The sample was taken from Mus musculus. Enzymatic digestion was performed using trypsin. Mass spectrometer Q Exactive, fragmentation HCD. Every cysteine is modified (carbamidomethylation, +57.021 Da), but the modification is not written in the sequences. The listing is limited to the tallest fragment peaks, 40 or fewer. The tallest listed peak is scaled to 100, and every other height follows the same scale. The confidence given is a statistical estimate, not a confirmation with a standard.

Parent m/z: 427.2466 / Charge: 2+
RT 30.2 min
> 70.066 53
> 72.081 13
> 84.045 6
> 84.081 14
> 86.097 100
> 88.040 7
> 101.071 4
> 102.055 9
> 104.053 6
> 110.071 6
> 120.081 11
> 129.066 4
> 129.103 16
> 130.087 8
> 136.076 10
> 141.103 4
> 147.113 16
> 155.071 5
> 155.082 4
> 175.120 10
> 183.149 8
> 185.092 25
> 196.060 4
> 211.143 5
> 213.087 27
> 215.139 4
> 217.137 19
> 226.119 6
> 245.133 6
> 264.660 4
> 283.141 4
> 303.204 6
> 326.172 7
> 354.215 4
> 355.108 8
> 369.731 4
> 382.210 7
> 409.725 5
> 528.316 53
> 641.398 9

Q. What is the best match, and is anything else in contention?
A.
1) DPLPQGVK, firm, 99%

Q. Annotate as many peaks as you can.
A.
70.066,P immonium
72.081,V immonium
84.045,Q-NH3 immonium
84.081,K-NH3 immonium
86.097,L/I immonium
88.040,a1
101.071,Q immonium
129.103,y1-H2O
130.087,y1-NH3
147.113,y1
183.149,int(PL-CO)
185.092,a2
211.143,int(PL)
213.087,b2
226.119,int(PQ)
264.660,y5++
283.141,int(PQG)
303.204,y3
326.172,b3
369.731,y7++
382.210,int(PQGV)
528.316,y5
641.398,y6

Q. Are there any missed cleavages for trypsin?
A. No site was missed.

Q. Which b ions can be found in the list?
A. b2 and b3.

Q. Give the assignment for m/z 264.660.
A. m/z 264.660 is y5++: the last 5 residues (PQGVK), charge 2+.

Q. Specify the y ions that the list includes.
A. y1, y3, y5, y6 and y7.